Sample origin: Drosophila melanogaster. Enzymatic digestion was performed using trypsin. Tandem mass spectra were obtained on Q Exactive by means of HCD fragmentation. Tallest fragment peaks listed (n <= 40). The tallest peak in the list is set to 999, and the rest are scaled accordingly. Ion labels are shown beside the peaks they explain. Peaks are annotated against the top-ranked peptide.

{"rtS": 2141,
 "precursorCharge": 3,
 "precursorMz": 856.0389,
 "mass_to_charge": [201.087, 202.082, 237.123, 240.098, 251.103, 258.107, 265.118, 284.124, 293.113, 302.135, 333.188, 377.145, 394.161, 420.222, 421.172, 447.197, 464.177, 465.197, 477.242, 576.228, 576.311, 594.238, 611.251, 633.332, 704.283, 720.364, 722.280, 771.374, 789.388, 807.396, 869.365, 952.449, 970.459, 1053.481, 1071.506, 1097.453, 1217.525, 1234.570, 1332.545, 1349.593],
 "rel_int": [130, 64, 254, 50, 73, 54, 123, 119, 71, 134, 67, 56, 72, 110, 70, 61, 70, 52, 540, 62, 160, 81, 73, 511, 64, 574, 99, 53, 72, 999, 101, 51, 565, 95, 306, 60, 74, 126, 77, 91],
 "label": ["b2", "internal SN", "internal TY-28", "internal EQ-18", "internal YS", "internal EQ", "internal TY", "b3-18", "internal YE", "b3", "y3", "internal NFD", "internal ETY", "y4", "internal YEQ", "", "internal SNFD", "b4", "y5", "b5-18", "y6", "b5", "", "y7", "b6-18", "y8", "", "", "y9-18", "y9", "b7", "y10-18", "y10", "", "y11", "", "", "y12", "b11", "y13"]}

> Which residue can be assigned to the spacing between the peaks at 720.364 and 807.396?
The interval measures 87.032 and matches serine (S), residue mass 87.032.

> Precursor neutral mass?
From (m/z − 1.00728) × 3 we get 2565.095 Da.

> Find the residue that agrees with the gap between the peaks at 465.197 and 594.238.
Observed 129.041, residue mass 129.043, matched to glutamate (E).

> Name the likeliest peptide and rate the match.
- AETYEQFSNFDYTYSSGVGSGTR (0.99)

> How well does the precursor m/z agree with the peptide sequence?
m/z calculated: 856.0383. Resulting error: +0.7 ppm.

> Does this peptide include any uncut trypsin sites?
No site was missed.

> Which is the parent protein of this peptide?
Larval serum protein 1 gamma chain (Lsp1gamma, P11997), residues 692 to 714.

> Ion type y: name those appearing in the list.
y3, y4, y5, y6, y7, y8, y9, y10, y11, y12 and y13.